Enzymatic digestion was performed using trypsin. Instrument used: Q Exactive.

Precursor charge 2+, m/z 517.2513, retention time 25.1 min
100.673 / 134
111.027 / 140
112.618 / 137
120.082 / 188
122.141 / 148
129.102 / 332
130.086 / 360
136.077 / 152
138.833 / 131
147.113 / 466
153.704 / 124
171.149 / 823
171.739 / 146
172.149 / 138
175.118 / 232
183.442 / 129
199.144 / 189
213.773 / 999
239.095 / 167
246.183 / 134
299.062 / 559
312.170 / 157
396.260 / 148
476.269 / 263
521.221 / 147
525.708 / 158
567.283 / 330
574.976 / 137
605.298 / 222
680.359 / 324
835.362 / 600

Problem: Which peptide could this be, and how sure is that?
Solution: VVDDEFPGR (prob. 99%)

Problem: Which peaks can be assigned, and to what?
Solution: {"immonium F": 120.082, "a2": 171.149, "y1": 175.118, "b2": 199.144, "y3-NH3": 312.170, "y4": 476.269, "y5": 605.298, "y7": 835.362}

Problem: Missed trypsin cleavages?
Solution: Zero.

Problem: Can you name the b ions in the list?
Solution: b2.

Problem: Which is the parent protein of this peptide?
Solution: Trehalose synthase/amylase TreS (treS, P9WQ19), residues 267 to 275.